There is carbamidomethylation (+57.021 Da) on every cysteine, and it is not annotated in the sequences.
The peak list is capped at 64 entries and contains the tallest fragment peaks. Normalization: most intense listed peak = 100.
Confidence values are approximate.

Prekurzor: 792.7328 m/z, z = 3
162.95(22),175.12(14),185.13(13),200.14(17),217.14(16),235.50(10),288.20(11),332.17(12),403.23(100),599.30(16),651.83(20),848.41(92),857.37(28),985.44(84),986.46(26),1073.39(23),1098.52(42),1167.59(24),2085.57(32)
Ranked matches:
- NIAHYEEQLVALFGSSVDLRD, high, 90%
Chemical formula: C105H162N28O35; Calculated mass: 2375.1757 Da; Mass error: +0.3 ppm; Backbone bonds with an ion: 6 of 20; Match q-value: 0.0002; Measured neutral mass: 2375.177 Da
Peaks accounted for:
internal IA 185.13
a2 200.14
y3 403.23
b5 599.30
y8 848.41
b7 857.37
b8 985.44
b9 1098.52

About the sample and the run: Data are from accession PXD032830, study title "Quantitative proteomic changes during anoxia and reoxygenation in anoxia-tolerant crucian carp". The sample: organism: Carassius carassius. Proteins were proteolysed with trypsin. The mass spectrometer was Q Exactive.